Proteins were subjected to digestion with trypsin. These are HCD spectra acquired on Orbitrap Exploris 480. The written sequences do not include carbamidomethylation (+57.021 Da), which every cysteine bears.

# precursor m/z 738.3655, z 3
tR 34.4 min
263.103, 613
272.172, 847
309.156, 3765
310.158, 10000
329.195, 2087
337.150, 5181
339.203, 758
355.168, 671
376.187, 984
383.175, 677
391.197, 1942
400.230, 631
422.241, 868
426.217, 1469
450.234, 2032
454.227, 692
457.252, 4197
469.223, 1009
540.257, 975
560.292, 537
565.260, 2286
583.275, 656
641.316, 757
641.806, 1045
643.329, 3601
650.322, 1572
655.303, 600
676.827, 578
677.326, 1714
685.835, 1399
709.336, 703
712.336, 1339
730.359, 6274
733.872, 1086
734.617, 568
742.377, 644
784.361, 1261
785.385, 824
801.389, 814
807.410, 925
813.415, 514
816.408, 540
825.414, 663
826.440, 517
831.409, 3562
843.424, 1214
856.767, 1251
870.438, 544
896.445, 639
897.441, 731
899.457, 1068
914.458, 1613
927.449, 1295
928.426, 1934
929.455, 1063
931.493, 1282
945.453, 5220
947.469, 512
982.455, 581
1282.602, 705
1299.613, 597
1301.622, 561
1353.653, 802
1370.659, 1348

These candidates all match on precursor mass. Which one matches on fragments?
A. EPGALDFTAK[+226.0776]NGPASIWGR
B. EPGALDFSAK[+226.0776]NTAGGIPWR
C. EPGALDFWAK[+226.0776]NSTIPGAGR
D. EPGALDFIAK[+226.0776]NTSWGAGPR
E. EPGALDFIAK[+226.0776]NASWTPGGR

D: EPGALDFIAK[+226.0776]NTSWGAGPR.

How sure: probable
Fragment matches: internal-DF = 263.103; y2 = 272.172; y3 = 329.195; b4-H2O = 337.150; internal-PGAL = 339.203; b4 = 355.168; internal-LDF = 376.187; y4 = 400.230; internal-AK[+226.0776] = 426.217; b5-H2O = 450.234; internal-PGALD = 454.227; y5 = 457.252; internal-K[+226.0776]N = 469.223; internal-AK[+226.0776]N = 540.257; b6-H2O = 565.260; b6 = 583.275; y10-H2O(2+) = 641.316; y10-NH3(2+) = 641.806; y6 = 643.329; y10(2+) = 650.322; y11-H2O(2+) = 676.827; y11-NH3(2+) = 677.326; y11(2+) = 685.835; b7-H2O = 712.336; y7 = 730.359; y12-NH3(2+) = 733.872; b12(2+) = 742.377; y13-NH3(2+) = 807.410; b8-H2O = 825.414; y8 = 831.409; b8 = 843.424; b9-H2O = 896.445; b9-H2O isotope = 897.441; b9 = 914.458; y9-H2O = 927.449; y9-NH3 = 928.426; y9 = 945.453; y10-NH3 = 1282.602; y10 = 1299.613; y11-NH3 = 1353.653; y11 = 1370.659